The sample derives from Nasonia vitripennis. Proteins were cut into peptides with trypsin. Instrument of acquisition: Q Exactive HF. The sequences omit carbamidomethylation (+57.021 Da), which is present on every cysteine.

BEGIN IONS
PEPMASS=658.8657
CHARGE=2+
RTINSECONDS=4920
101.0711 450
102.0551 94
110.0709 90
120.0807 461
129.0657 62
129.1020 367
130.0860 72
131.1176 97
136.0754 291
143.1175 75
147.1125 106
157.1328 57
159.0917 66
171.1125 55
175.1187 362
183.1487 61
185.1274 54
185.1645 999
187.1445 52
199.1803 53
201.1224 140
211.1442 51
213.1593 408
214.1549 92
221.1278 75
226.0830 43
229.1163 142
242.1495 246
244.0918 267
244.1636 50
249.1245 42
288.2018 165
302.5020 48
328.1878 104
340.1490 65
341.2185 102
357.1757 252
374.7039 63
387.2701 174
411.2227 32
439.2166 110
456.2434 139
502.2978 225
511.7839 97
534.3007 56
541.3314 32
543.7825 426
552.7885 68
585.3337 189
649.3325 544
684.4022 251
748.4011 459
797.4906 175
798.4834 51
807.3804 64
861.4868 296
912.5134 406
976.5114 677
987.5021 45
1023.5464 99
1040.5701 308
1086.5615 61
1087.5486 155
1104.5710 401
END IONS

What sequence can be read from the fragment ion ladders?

With a charge of 2+, the precursor at m/z 658.8657 amounts to 1315.717 Da as a neutral molecule.

y ions, from the C-terminus, starting at water plus a proton (19.018):
y1 175.1187: +156.1009 = R
y2 288.2018: +113.0831 = L/I
y3 387.2701: +99.0683 = V
y4 502.2978: +115.0277 = D
y5 649.3325: +147.0347 = M(+15.99)
y6 748.4011: +99.0686 = V
y7 861.4868: +113.0857 = L/I
y8 976.5114: +115.0246 = D
y9 1104.5710: +128.0596 = Q
Remaining mass between the last y ion and MH+: 212.15 = a gap that could be L/I + V

From a start of one proton (1.007), the b ions read from the N-terminal end:
b2 213.1593: +212.1520 = a gap that could be L/I + V
b3 341.2185: +128.0592 = Q
b4 456.2434: +115.0249 = D

Result: [gap 212.1520]QDLVM[Oxidation]DVLR, incomplete where a mass is shown. I and L are not distinguished.

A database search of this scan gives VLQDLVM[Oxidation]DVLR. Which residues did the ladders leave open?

- VL: calculated 212.152, observed 212.1520
Calculated mass 1315.717 Da; observed 1315.717 Da.

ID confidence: confident, 99%
Interpreted peaks: 185.1645 is a(2) | 976.5114 is y(8) | 649.3325 is y(5) | 748.4011 is y(6) | 101.0711 is Imm-Q | 543.7825 is y(9)-H2O++ | 213.1593 is b(2) | 912.5134 is y(8)-CH4SO | 1104.5710 is y(9) | 175.1187 is y(1) | 1040.5701 is y(9)-CH4SO | 861.4868 is y(7) | 244.0918 is QD internal | 357.1757 is LQD internal | 684.4022 is y(6)-CH4SO | 242.1495 is LQ internal | 502.2978 is y(4) | 585.3337 is y(5)-CH4SO | 797.4906 is y(7)-CH4SO | 387.2701 is y(3) | 288.2018 is y(2) | 1087.5486 is y(9)-NH3 | 229.1163 is DL internal | 201.1224 is DL-CO internal | 456.2434 is b(4) | 439.2166 is b(4)-NH3 | 328.1878 is DLV internal | 341.2185 is b(3) | 214.1549 is LQ-CO internal | 552.7885 is y(9)++ | 374.7039 is y(6)++ | 1086.5615 is y(9)-H2O